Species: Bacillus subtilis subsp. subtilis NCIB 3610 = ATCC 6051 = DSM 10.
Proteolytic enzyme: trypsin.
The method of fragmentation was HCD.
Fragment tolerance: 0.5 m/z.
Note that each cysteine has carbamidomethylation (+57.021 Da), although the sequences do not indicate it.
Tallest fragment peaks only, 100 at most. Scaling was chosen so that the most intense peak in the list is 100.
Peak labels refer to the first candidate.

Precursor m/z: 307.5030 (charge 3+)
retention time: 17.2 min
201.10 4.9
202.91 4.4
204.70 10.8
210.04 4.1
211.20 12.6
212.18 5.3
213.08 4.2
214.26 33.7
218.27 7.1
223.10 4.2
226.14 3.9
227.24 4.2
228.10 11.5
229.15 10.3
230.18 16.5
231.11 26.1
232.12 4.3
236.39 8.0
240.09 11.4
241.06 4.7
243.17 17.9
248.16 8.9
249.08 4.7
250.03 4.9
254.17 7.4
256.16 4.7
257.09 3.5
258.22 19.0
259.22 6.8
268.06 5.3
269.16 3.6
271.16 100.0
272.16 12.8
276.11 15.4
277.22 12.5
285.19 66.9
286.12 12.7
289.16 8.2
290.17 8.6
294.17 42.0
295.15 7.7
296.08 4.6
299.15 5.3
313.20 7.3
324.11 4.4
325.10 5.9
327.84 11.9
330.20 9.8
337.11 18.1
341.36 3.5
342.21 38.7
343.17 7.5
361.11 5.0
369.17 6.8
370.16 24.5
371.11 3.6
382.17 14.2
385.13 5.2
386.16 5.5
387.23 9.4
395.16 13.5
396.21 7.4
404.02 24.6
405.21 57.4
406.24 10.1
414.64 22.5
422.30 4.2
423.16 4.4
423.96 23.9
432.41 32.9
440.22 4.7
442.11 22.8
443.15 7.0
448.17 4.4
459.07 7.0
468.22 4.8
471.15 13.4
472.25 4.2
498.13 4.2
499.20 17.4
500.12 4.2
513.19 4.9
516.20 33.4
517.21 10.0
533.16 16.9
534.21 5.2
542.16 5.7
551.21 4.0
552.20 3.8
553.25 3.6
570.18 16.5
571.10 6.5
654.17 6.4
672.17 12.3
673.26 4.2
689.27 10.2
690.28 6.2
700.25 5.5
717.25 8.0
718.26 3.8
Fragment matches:
- 294.17: y2
- 422.30: y3
- 551.21: y4
- 432.41: y7++
- 271.16: b3
- 370.16: b4
- 499.20: b5
- 243.17: a3
- 276.11: y4++ or y2-H2O
- 371.11: b4 13C
- 500.12: b5 13C
ID: GGRVEQFK
Certainty: firm, 98%
Other contenders: nothing close
PTMs: none
Formula: C40H65N13O12
Error: -0.4 ppm
Explained intensity: 22%
Bond coverage: 5 of 7
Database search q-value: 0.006
From protein: Large ribosomal subunit protein bL31B (rpmE2, O34967)
Protein's organism: Bacillus subtilis
Order not fixed by the main ion series: G2-R3, F7-K8